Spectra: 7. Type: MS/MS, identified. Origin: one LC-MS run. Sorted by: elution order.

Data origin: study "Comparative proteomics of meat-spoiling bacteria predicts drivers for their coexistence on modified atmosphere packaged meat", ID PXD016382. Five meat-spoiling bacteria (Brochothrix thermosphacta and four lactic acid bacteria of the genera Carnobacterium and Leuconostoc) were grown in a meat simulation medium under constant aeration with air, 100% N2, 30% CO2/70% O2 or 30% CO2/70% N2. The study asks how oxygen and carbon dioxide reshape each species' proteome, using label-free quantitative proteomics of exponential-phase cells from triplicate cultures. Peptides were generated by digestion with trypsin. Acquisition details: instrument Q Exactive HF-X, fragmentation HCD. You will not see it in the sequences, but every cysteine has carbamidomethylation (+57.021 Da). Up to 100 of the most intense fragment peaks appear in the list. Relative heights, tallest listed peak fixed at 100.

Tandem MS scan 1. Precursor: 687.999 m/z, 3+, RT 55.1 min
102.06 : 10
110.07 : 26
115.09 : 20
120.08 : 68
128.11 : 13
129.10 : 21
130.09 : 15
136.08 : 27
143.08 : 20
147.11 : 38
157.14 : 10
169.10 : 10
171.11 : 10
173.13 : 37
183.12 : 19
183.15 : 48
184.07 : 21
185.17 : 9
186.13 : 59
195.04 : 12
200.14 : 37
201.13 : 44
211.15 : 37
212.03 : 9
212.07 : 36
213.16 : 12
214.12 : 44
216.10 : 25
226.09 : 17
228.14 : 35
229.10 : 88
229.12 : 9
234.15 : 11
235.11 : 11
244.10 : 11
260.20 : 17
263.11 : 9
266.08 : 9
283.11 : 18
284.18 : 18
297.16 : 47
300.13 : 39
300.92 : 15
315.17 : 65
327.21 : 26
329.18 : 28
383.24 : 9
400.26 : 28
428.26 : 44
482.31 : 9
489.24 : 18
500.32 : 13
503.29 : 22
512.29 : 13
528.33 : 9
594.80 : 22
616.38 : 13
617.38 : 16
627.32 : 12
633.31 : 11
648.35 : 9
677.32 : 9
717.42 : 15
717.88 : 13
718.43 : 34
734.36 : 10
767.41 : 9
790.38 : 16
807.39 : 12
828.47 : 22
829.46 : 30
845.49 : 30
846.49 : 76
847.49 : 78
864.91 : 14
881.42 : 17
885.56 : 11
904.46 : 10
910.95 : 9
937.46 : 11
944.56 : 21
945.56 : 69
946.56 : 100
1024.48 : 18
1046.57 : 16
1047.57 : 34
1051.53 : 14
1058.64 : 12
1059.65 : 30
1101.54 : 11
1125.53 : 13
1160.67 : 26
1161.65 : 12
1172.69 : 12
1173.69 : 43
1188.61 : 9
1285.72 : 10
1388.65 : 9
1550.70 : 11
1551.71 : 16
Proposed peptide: NNAPIYDFTSFYDVEHK with an M+2 precursor (0.99)
Calculated monoisotopic mass: 2058.9323 Da; Share of listed intensity explained: 22%; Bonds covered: 11 of 16; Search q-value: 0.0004; Precursor neutral mass: 2060.975 Da (M+2 peak); Residues whose order the peaks leave open: P4-I5, Y6-F8, V14-E15
Peak identities: 229.10 [b(2)]; 120.08 [immonium F]; 300.13 [b(3)]; 147.11 [y(1)]; 212.07 [b(2)-NH3]; 136.08 [immonium Y]; 110.07 [immonium H]; 129.10 [y(1)-H2O]; 283.11 [b(3)-NH3]; 284.18 [y(2)]; 1024.48 [y(8)]; 790.38 [y(6)]; 1551.71 [y(12) M+1]; 130.09 [y(1)-NH3]; 1125.53 [y(9)]; 512.29 [y(4)]; 627.32 [y(5)]; 1550.70 [y(12)]; 937.46 [y(7)]; 102.06 [immonium E]

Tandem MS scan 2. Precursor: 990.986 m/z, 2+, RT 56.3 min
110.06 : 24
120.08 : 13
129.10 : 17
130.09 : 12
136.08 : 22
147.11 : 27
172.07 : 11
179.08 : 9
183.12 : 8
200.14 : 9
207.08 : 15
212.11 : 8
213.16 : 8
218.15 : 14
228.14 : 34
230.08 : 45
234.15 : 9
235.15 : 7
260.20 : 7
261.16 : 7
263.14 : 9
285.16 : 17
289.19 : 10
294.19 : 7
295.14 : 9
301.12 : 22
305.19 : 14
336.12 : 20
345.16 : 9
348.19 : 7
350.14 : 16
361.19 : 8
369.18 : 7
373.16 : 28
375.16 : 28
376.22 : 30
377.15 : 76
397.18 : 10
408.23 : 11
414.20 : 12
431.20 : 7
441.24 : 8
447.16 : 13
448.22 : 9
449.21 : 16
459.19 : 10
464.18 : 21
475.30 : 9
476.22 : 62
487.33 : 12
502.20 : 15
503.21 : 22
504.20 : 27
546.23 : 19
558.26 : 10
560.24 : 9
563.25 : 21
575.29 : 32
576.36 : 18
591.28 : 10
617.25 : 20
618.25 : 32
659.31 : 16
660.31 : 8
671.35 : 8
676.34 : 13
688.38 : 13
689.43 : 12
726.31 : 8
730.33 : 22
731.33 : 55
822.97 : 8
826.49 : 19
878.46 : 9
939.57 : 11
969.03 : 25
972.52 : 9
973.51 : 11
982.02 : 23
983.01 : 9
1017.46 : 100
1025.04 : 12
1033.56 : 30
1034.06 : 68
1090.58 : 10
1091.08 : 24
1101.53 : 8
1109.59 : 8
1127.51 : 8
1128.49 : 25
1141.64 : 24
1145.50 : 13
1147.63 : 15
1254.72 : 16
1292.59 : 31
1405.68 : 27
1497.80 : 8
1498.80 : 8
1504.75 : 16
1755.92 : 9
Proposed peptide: DNFVVLFQPAEENESGGK with an M+1 precursor (0.99)
Calculated monoisotopic mass: 1978.9272 Da; Share of listed intensity explained: 32%; Bonds covered: 10 of 17; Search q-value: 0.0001; Precursor neutral mass: 1979.957 Da (M+1 peak); Residues whose order the peaks leave open: D1-N2, F7-Q8, P9-E12, N13-E14
Peak identities: 1017.46 [y(10)]; 377.15 [b(3)]; 476.22 [b(4)]; 230.08 [b(2)]; 575.29 [b(5)]; 1292.59 [y(12)]; 147.11 [y(1)]; 1405.68 [y(13)]; 1128.49 [y(11)-NH3]; 129.10 [y(1)-H2O]; 1504.75 [y(14)]; 688.38 [b(6)]; 120.08 [immonium F]; 130.09 [y(1)-NH3]; 459.19 [b(4)-NH3]; 591.28 [y(6)]; 558.26 [b(5)-NH3]; 448.22 [a(4)]; 1127.51 [y(11)-H2O]; 361.19 [NFV internal]; 671.35 [b(6)-NH3]; 348.19 [y(4)]; 261.16 [y(3)]

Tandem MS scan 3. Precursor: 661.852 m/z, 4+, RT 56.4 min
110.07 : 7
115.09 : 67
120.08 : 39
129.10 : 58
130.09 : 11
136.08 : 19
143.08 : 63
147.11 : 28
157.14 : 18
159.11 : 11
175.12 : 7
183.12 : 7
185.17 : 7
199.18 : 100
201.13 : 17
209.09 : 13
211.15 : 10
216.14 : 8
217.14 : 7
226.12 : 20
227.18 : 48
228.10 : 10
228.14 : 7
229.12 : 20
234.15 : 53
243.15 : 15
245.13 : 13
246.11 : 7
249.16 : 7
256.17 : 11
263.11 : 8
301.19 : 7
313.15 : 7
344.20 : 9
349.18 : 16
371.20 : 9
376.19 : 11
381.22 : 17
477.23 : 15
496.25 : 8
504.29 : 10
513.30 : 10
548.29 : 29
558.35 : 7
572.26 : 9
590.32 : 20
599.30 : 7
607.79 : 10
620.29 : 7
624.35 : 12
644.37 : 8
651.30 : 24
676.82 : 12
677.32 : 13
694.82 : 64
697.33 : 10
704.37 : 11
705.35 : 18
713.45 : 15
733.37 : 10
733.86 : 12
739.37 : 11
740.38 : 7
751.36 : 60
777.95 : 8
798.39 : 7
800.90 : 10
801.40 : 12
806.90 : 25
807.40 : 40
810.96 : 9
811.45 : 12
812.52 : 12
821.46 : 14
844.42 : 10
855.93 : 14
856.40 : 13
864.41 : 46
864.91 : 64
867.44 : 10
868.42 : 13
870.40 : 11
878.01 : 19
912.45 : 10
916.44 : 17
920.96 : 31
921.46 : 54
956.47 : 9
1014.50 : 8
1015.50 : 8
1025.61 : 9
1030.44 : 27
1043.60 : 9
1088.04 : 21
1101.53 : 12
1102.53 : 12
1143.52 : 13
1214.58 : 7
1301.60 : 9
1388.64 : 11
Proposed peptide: LLNKPFVGSSVLSSALCMDKDFSK with an M+1 precursor (0.99)
Calculated monoisotopic mass: 2642.3448 Da; Share of listed intensity explained: 42%; Bonds covered: 18 of 23; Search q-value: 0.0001; Precursor neutral mass: 2643.379 Da (M+1 peak); Residues whose order the peaks leave open: N3-K4, P5-F6, G8-S9, C17-M18
Peak identities: 199.18 [a(2)]; 694.82 [y(12)^2]; 751.36 [y(13)^2]; 129.10 [y(1)-H2O]; 234.15 [y(2)]; 227.18 [b(2)]; 120.08 [immonium F]; 147.11 [y(1)]; 1030.44 [y(8)]; 651.30 [y(11)^2]; 1088.04 [y(20)^2]; 916.44 [y(17)^2]; 381.22 [y(3)]; 713.45 [b(6)]; 1143.52 [y(9)]; 812.52 [b(7)]; 624.35 [y(5)]; 801.40 [y(14)^2 M+1]; 130.09 [y(1)-NH3]; 1388.64 [y(12)]; 739.37 [y(6)]; 607.79 [y(10)^2]; 844.42 [y(15)^2]; 228.10 [SSA-H2O internal]; 800.90 [y(14)^2]; 513.30 [b(10)-H2O^2]; 1043.60 [b(10)]; 572.26 [y(9)^2]; 344.20 [PFV internal]; 1301.60 [y(11)]; 496.25 [y(4)]; 216.14 [y(2)-H2O]; 246.11 [SSA internal]; 1214.58 [y(10)]

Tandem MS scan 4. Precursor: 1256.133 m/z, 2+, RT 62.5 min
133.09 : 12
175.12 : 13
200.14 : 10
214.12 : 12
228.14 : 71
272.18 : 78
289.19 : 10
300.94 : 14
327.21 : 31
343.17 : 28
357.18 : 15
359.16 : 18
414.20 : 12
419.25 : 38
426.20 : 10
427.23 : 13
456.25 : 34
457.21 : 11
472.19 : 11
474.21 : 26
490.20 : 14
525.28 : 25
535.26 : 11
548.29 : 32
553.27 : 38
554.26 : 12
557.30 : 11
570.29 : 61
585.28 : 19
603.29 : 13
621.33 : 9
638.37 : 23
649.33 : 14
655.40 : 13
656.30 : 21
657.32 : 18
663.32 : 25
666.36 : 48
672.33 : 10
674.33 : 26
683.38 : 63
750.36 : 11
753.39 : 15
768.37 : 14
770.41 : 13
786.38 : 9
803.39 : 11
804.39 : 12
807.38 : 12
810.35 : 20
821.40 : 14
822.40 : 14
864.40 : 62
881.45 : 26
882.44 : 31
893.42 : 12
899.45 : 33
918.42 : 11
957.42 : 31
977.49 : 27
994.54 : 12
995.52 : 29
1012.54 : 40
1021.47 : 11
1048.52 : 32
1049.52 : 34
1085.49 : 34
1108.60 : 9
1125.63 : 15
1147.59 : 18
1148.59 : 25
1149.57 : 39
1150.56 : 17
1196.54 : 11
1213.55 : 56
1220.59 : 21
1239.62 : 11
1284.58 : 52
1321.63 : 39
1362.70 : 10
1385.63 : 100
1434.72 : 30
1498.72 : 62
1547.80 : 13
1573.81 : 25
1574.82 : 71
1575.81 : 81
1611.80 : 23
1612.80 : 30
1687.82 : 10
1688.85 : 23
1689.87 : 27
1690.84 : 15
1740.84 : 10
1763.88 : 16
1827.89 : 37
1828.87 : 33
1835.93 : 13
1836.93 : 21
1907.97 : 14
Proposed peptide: LNVENISEIITAQQFM(ox)DEFPR with an M+1 precursor (0.99)
Calculated monoisotopic mass: 2509.2159 Da; Share of listed intensity explained: 56%; Bonds covered: 19 of 20; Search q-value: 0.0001; Precursor neutral mass: 2510.251 Da (M+1 peak); Residues whose order the peaks leave open: L1-N2
Peak identities: 1385.63 [y(11)]; 272.18 [y(2)]; 228.14 [b(2)]; 683.38 [b(6)]; 1498.72 [y(12)]; 570.29 [b(5)]; 1213.55 [y(9)]; 1284.58 [y(10)]; 666.36 [b(6)-NH3]; 1012.54 [b(9)]; 1321.63 [y(11)-CH4SO]; 419.25 [y(3)]; 553.27 [b(5)-NH3]; 1827.89 [y(15)]; 456.25 [b(4)]; 1085.49 [y(8)]; 899.45 [b(8)]; 548.29 [y(4)]; 957.42 [y(7)]; 327.21 [b(3)]; 882.44 [b(8)-NH3]; 1434.72 [y(12)-CH4SO]; 1612.80 [y(13) M+1]; 995.52 [b(9)-NH3]; 343.17 [NVE internal]; 881.45 [b(8)-H2O]; 663.32 [y(5)]; 1611.80 [y(13)]; 1220.59 [y(10)-CH4SO]; 810.35 [y(6)]; 1763.88 [y(15)-CH4SO]; 1125.63 [b(10)]; 357.18 [ENI internal]; 753.39 [b(7)-NH3]; 175.12 [y(1)]; 770.41 [b(7)]; 1547.80 [y(13)-CH4SO]; 994.54 [b(9)-H2O]; 214.12 [NV internal]; 457.21 [NVEN internal]; 200.14 [a(2)]; 1740.84 [y(14)]; 1108.60 [b(10)-NH3]

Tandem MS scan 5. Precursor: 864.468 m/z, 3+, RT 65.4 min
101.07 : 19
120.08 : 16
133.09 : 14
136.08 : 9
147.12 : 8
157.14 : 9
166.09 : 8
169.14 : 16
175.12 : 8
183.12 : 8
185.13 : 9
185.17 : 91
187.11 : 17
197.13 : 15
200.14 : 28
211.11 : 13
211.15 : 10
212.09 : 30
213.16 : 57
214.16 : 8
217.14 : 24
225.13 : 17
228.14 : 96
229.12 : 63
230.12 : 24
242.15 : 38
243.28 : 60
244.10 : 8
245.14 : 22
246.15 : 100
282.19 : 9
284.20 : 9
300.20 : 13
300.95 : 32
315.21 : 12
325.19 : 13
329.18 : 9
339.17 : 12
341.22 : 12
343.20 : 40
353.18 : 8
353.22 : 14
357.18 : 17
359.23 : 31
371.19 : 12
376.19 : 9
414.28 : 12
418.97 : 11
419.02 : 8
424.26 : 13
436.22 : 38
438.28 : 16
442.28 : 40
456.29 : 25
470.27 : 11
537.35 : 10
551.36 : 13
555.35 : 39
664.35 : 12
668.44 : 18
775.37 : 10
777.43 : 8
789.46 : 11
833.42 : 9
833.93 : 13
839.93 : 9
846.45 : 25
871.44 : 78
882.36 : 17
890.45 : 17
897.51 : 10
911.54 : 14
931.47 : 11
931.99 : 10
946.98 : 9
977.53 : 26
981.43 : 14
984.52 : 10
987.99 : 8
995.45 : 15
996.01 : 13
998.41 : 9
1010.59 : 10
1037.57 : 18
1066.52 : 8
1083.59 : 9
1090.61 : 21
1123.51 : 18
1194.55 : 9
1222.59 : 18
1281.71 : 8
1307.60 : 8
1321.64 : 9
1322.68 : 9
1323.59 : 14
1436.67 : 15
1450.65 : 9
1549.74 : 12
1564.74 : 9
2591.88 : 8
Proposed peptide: LVSAAILNEVVGSDHCPVELQINL with an M+1 precursor (0.85)
Calculated monoisotopic mass: 2589.3472 Da; Share of listed intensity explained: 43%; Bonds covered: 12 of 23; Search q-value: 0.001; Precursor neutral mass: 2590.382 Da (M+1 peak); Residues whose order the peaks leave open: L1-V2, N8-E9, V11-C16, P17-V18, L20-Q21, N23-L24
Peak identities: 246.15 [y(2)]; 228.14 [y(2)-H2O]; 185.17 [a(2)]; 229.12 [y(2)-NH3]; 213.16 [b(2)]; 343.20 [SAAI internal]; 442.28 [b(5)]; 555.35 [b(6)]; 359.23 [y(3)]; 230.12 [SAA internal]; 101.07 [immonium Q]; 668.44 [b(7)]; 357.18 [LNE internal]; 911.54 [b(9)]; 353.22 [b(4)-H2O]; 996.01 [b(19)^2]; 833.93 [b(16)^2 M+1]; 300.20 [b(3)]; 424.26 [b(5)-H2O]; 339.17 [LNE-H2O internal]; 371.19 [ELQ internal]; 341.22 [y(3)-H2O]; 470.27 [y(4)-NH3]; 931.47 [b(18)^2]; 1010.59 [b(10)]; 537.35 [b(6)-H2O]; 282.19 [b(3)-H2O]; 329.18 [VSAA internal]; 833.42 [b(16)^2]

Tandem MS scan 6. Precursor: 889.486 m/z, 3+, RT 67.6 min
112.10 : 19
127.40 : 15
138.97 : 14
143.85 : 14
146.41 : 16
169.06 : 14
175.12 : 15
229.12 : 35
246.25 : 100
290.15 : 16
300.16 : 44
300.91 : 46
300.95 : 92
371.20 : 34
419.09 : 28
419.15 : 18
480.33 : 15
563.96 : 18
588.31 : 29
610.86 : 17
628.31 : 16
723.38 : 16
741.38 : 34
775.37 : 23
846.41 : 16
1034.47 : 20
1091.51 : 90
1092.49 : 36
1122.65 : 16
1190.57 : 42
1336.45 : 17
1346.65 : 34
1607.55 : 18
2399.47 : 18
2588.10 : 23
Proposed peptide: DLAAQEIPILGVVGVVGSTEEGQIDR with an M+1 precursor (0.99)
Calculated monoisotopic mass: 2664.3970 Da; Share of listed intensity explained: 43%; Bonds covered: 14 of 25; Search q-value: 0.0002; Precursor neutral mass: 2665.436 Da (M+1 peak); Residues whose order the peaks leave open: D1-L2, Q5-E6, P8-V12, G14-V15, S18-T19, G22-I24
Peak identities: 1091.51 [y(10)]; 300.16 [b(3)]; 1190.57 [y(11)]; 229.12 [b(2)]; 741.38 [b(7)]; 1346.65 [y(13)]; 371.20 [b(4)]; 588.31 [y(5)]; 1034.47 [y(9)]; 846.41 [y(7)]; 628.31 [b(6)]; 723.38 [y(14)^2]; 290.15 [y(2)]; 175.12 [y(1)]

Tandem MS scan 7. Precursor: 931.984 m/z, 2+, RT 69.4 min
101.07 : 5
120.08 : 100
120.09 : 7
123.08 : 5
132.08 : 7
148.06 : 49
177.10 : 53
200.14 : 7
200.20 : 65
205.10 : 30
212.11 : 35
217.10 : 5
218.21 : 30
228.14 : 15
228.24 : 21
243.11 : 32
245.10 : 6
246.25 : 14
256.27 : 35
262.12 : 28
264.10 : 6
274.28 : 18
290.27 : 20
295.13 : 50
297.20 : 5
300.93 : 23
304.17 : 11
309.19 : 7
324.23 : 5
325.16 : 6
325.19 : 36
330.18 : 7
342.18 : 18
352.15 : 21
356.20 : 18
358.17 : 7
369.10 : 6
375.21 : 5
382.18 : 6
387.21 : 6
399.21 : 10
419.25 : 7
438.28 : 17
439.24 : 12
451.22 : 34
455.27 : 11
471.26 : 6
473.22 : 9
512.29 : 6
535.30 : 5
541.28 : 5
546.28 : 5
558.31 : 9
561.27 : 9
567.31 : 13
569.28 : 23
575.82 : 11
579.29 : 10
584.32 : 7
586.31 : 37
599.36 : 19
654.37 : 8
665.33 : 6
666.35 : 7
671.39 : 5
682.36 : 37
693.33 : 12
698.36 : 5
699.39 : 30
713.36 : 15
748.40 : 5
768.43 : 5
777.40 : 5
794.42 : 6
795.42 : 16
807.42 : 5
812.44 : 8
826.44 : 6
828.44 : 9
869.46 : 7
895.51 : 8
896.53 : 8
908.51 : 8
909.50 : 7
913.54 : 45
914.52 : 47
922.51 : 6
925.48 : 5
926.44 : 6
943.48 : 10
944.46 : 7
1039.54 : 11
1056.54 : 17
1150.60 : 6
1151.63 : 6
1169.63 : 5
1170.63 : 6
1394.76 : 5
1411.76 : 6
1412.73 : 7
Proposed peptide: FNPNLIEDILNQVGFE with an M+1 precursor (0.99)
Calculated monoisotopic mass: 1860.9258 Da; Share of listed intensity explained: 44%; Bonds covered: 13 of 15; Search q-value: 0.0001; Precursor neutral mass: 1861.953 Da (M+1 peak); Residues whose order the peaks leave open: F1-N2, P3-N4
Peak identities: 120.08 [immonium F]; 295.13 [y(2)]; 148.06 [y(1)]; 682.36 [b(6)-NH3]; 586.31 [b(5)]; 325.19 [PNL internal]; 451.22 [y(4)]; 699.39 [b(6)]; 262.12 [b(2)]; 569.28 [b(5)-NH3]; 352.15 [y(3)]; 356.20 [LNQ internal]; 438.28 [PNLI internal]; 1056.54 [b(9)]; 693.33 [y(6)]; 439.24 [NPNL internal]; 304.17 [VGF internal]; 455.27 [LNQV internal]; 579.29 [y(5)]; 943.48 [b(8)]; 399.21 [NQVG internal]; 473.22 [b(4)]; 828.44 [b(7)]; 558.31 [a(5)]; 561.27 [y(5)-H2O]; 358.17 [IED internal]; 926.44 [b(8)-NH3]; 1151.63 [b(10)-H2O]; 1170.63 [b(10) M+1]; 245.10 [b(2)-NH3]; 1411.76 [b(12)]; 101.07 [immonium Q]; 1169.63 [b(10)]; 671.39 [a(6)]